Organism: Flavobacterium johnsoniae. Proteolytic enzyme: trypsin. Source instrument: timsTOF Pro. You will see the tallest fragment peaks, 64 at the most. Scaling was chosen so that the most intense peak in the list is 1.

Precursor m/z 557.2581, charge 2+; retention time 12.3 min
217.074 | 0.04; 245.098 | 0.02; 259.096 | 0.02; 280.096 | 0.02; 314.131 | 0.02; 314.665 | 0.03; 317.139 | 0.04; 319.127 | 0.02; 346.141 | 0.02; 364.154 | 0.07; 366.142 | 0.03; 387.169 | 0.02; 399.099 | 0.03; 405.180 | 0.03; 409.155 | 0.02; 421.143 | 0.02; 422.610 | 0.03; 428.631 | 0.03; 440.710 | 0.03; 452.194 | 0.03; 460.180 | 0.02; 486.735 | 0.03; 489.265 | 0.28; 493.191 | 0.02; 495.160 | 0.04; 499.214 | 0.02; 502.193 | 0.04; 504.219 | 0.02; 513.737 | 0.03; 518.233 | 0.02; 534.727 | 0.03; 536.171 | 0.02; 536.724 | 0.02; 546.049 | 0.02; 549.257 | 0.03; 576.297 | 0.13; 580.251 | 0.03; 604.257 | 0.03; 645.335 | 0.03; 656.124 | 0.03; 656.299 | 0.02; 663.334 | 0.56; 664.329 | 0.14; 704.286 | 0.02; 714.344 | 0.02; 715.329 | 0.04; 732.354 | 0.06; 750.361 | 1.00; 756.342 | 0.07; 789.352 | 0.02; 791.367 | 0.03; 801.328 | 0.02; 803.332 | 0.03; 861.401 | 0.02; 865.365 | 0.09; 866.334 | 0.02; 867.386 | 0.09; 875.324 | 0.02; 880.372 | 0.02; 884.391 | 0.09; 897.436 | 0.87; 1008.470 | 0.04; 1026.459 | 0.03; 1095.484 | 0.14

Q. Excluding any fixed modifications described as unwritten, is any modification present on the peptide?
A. None to report.

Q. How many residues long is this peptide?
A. Peptide length = 11 residues.

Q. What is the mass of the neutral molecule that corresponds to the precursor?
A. Result 1112.502 Da; calc: (m/z − 1.00728) × 2.

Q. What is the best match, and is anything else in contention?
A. SEFSSSPSASK
Probability correct: 99%
Lower-ranked matches: none in contention

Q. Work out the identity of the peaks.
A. {"b3-18": 346.14, "b3": 364.15, "y9-17(2+)": 440.71, "y5": 489.27, "y10(2+)": 513.74, "y6": 576.30, "y7": 663.33, "b7-18": 704.29, "y8-18": 732.35, "y8": 750.36, "b9": 880.37, "y9": 897.44, "y10-18": 1008.47, "y10": 1026.46}

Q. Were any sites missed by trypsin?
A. None.

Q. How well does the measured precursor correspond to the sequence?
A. Error in ppm: +2.7 (calculated m/z 557.2566).

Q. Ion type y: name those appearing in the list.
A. y5, y6, y7, y8, y9 and y10.

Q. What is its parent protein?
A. Iron complex outermembrane recepter protein (SAMN05444388_113106, A0A1M5UDH3), residues 770 to 780 (not unique: other genes encoding it, 1).